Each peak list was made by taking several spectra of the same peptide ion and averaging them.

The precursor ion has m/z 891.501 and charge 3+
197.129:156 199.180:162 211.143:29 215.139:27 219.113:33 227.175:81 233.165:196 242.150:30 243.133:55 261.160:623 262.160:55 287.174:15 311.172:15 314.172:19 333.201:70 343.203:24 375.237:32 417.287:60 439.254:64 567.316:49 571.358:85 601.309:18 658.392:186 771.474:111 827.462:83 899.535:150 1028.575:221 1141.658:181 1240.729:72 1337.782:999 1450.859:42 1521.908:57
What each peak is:
375.237	y3 +LSR
571.358	y5 +PV
658.392	y6 +S
771.474	y7 +I
899.535	y8 +Q
1028.575	y9 +E
1141.658	y10 +I
1240.729	y11 +V
1337.782	y12 +P
1450.859	y13 +L
1521.908	y14 +A
197.129	int(PV)
211.143	int(LP)
215.139	int(IE-CO)
219.113	int(FA)
233.165	int(IF-CO)
242.150	int(QI)
243.133	int(IE)
261.160	int(IF)
439.254	int(PVIE)
567.316	int(PVIEQ)
262.160	int(IF) 13C
Putative peptide: DC(+57.02)VM(+15.99)IKKIFALPVIEQISPVLSR
Chance of being right: 99%
Monoisotopic mass: 2671.4805 Da
Explained intensity: 86%
Residues whose order the peaks leave open: D1-F9, P19-V20, L21-R23

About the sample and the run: Sample organism: Escherichia coli. These are HCD spectra.